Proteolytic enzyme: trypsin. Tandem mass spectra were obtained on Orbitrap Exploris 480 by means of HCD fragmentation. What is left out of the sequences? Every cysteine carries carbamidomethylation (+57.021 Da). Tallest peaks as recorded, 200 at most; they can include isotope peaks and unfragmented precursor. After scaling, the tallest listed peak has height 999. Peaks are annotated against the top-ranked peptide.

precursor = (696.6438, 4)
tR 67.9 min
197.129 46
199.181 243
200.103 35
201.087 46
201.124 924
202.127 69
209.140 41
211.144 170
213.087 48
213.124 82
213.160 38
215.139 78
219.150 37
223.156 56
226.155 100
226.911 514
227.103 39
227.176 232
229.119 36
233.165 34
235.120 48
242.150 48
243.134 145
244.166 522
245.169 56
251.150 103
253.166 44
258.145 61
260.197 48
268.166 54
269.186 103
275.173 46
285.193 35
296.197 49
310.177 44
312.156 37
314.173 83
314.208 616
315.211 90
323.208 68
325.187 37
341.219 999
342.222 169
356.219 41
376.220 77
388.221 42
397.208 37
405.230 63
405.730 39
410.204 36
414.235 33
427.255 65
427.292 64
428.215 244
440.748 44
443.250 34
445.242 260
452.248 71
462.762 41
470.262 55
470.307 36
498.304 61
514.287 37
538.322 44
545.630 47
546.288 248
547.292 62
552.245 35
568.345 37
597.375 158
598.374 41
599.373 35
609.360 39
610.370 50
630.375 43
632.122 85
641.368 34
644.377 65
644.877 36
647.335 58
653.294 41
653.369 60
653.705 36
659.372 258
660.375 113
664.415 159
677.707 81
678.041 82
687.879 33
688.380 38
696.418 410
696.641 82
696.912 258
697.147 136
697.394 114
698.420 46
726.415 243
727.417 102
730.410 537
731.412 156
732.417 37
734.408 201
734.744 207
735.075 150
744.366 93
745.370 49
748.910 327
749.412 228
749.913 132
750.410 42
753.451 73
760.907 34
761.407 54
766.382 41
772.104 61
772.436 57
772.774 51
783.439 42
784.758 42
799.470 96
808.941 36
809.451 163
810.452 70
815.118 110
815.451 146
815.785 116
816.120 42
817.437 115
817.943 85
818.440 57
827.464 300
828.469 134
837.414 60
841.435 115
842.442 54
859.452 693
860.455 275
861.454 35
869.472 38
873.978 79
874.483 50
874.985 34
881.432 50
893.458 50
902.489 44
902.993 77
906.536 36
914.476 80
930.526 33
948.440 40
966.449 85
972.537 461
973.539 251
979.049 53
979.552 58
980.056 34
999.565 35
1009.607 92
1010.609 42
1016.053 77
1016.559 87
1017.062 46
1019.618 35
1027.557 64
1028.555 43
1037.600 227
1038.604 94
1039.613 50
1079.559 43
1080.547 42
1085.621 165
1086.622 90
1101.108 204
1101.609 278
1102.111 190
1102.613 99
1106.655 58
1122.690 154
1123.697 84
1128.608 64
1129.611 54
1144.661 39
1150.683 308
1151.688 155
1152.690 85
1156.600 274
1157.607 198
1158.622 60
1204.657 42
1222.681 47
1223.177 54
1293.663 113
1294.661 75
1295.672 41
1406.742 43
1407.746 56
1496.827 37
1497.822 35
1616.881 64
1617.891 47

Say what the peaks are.
m/z 341.219: y3
m/z 244.166: y2
m/z 748.910: y13^2
m/z 1150.683: b10
m/z 827.464: b7
m/z 1101.609: b19^2 M+1
m/z 726.415: b6
m/z 749.412: y13^2 M+1
m/z 1037.600: b9
m/z 734.744: b19^3 M+1
m/z 1101.108: b19^2
m/z 734.408: b19^3
m/z 1102.111: b19^2 M+2
m/z 342.222: y3 M+1
m/z 809.451: b7-H2O
m/z 597.375: b5
m/z 1151.688: b10 M+1
m/z 1122.690: a10
m/z 735.075: b19^3 M+2
m/z 815.451: b21^3 M+1
m/z 828.469: b7 M+1
m/z 749.913: y13^2 M+2
m/z 815.785: b21^3 M+2
m/z 817.437: y14^2
m/z 815.118: b21^3
m/z 727.417: b6 M+1
m/z 226.155: y2-H2O
m/z 1102.613: b19^2 M+3
m/z 799.470: a7
m/z 1038.604: b9 M+1
m/z 744.366: int. PERFVN[Deamidated]
m/z 1009.607: a9
m/z 1016.559: b17^2 M+1
m/z 817.943: y14^2 M+1
m/z 1152.690: b10 M+2
m/z 1123.697: a10 M+1
m/z 678.041: b17^3 M+1
m/z 696.641: parent^4
m/z 677.707: b17^3
m/z 873.978: y15^2
m/z 1016.053: b17^2
m/z 753.451: y7
m/z 452.248: y4-H2O
m/z 810.452: b7-H2O M+1
m/z 323.208: y3-H2O
m/z 644.377: b11^2
m/z 405.230: b7-H2O^2
m/z 772.104: b20^3
m/z 498.304: b4
m/z 979.552: y17^2 M+1
m/z 772.436: b20^3 M+1
m/z 818.440: y14^2 M+2
m/z 245.169: y2 M+1
m/z 470.262: y4
m/z 979.049: y17^2
m/z 772.774: b20^3 M+2
m/z 1039.613: b9 M+2
m/z 874.483: y15^2 M+1
m/z 745.370: int. PERFVN[Deamidated] M+1
m/z 698.420: a6
m/z 1017.062: b17^2 M+2
m/z 253.166: b2-NH3
m/z 816.120: b21^3 M+3
m/z 750.410: y13^2 M+3
m/z 1010.609: a9 M+1
m/z 462.762: b8^2
m/z 598.374: b5 M+1
m/z 405.730: b7-H2O^2 M+1
m/z 397.208: int. GIEP
m/z 470.307: a4
m/z 644.877: b11^2 M+1
m/z 980.056: y17^2 M+2
m/z 874.985: y15^2 M+2
m/z 414.235: b7^2
m/z 930.526: y16^2

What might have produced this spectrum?
LREVVETPLLHPERFVN[Deamidated]LGIEPPK [good]